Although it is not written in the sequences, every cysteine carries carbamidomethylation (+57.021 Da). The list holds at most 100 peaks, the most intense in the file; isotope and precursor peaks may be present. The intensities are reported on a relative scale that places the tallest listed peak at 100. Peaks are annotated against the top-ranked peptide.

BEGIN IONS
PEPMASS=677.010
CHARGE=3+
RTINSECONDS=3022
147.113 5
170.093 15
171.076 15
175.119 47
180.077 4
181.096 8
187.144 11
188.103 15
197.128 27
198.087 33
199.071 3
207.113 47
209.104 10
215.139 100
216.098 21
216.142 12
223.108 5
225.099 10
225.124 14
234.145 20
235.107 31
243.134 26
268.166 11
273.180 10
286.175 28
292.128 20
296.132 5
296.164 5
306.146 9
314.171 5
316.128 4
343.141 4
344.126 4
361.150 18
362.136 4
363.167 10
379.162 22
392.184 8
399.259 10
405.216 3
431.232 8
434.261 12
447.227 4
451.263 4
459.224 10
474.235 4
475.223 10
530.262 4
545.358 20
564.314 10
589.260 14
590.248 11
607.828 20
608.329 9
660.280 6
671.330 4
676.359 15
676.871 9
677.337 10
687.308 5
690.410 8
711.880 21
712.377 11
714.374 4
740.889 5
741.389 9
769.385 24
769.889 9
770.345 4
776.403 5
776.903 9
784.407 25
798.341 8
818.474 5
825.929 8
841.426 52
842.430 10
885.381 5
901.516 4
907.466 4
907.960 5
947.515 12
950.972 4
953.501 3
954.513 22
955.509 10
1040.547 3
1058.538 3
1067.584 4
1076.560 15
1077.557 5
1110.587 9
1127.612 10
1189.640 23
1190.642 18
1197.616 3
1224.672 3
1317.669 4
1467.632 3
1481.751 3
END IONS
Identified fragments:
  175.119 y1
  545.358 y4
  273.180 y4(2+)
  901.516 y8
  451.263 y8(2+)
  1127.612 y10
  564.314 y10(2+)
  607.828 y11(2+)
  711.880 y13(2+)
  769.385 y14(2+)
  825.929 y15(2+)
  907.466 y16(2+)
  950.972 y17(2+)
  216.098 b2
  379.162 b3
  1110.587 y10-17
  1197.616 y11-17
  198.087 b2-18
  199.071 b2-17
  361.150 b3-18
  362.136 b3-17
  474.235 b4-18
  475.223 b4-17
  589.260 b5-18
  590.248 b5-17
  798.341 b7-17
  885.381 b8-17
  1467.632 b14-17
  188.103 a2
  671.330 parent-17(3+)
  392.184 internal YLD
  608.329 y11(2+) iso1
  712.377 y13(2+) iso1
  769.889 y14(2+) iso1
  907.960 y16(2+) iso1
Candidates:
1) QSYLDAHSPEGLADTLRR: very strong, 99%
Modified residues: none | Molecular formula: C86H137N27O30 | Calculated mass: 2028.0025 Da | Matched intensity: 33% | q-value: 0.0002 | Observed mass: 2028.008 Da | Order not fixed by the main ion series: A6-H7, P9-E10, G11-D14, T15-R17
Likely interfering peptide: ELAYAYQLEEQKQSLSK/3 at m/z 676.68, with y1 147.113, y2 234.145, b2 243.134, b3 314.171, y4 434.261, y6 690.410, y7 818.474, y8 947.515, y9 1076.560, y10 1189.640

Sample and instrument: Species of origin: Microbacterium sp. Sample conditions: strain: HG3. Digestion: trypsin. Instrument: Q Exactive HF.